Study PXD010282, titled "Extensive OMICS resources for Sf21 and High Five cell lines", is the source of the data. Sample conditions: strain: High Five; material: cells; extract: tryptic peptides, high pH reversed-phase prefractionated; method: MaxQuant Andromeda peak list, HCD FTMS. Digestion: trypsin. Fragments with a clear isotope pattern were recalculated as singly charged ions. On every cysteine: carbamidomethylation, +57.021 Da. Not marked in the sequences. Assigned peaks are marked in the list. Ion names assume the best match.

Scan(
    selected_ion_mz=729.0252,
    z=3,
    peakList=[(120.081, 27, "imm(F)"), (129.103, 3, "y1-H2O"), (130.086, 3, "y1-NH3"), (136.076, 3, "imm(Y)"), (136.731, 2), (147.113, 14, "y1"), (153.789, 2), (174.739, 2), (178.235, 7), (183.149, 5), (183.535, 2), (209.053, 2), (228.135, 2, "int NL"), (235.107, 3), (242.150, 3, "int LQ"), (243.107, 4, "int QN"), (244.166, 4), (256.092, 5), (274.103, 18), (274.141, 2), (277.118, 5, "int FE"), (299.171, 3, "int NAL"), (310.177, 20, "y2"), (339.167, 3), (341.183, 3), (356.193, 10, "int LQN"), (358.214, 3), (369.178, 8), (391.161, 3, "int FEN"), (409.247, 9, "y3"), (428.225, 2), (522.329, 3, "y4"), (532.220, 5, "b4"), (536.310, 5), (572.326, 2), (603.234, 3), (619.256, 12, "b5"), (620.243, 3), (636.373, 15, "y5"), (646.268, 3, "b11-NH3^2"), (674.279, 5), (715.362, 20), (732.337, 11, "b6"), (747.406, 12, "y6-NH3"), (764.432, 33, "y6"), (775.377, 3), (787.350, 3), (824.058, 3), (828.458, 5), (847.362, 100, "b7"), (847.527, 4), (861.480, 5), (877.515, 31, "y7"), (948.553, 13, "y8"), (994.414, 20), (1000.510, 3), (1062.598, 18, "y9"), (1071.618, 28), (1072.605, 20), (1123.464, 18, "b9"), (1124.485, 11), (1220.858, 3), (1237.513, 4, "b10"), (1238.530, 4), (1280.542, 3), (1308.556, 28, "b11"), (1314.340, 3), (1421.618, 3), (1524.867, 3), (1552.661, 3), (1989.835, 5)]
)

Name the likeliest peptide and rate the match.
ERMDSIDFENALQNLVYK
Assignment confidence: 0.99

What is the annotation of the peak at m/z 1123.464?
For m/z 1123.464, the assignment is b9: the first 9 residues (ERMDSIDFE), charge 1+.